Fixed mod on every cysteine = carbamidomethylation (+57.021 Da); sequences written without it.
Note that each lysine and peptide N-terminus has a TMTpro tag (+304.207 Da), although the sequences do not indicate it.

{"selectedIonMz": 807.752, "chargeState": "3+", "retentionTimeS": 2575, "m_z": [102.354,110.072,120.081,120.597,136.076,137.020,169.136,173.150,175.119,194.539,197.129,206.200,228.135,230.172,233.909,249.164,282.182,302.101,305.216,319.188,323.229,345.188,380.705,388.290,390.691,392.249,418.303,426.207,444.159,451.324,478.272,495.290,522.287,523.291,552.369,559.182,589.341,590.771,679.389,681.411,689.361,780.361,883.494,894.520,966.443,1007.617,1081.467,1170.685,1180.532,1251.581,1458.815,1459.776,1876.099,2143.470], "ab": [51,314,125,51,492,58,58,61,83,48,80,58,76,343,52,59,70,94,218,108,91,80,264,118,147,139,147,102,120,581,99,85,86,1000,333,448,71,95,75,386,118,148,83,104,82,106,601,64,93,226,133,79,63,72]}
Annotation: 523.291 [b2+]; 1081.467 [b7+]; 451.324 [y1+]; 136.076 [Y immonium]; 559.182 [internal PCADD]; 681.411 [y3+]; 552.369 [y2+]; 1251.581 [b9+]; 305.216 [whole tag]; 780.361 [b4+]; 392.249 [b1+]; 444.159 [internal PCAD]; 1007.617 [y6+]; 894.520 [y5+]; 302.101 [internal ADD]; 1180.532 [b8+]; 495.290 [a2+]; 966.443 [b6+]; 228.135 [internal IN]; 1170.685 [y7+]
Peptide candidates:
* SMPCADDVAYINVETK, 0.99
Formula: C92[13C]14H171N21[15N]4O34S2
Explained intensity: 60%
Protein match: GSK3B-interacting protein (Gskip, Q8BGR8)
Taxon: Mus musculus
Measured neutral mass: 2420.234 Da
Order taken from the database: P3-C4, A5-D6, N12-V13

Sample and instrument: The sample derives from Mus musculus. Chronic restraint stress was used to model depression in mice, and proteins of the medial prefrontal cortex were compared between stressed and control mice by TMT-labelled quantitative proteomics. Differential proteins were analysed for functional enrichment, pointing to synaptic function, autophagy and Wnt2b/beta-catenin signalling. The sample: material: medial prefrontal cortex. The protein sample was treated with trypsin for digestion. Spectra were acquired on Orbitrap Fusion Lumos.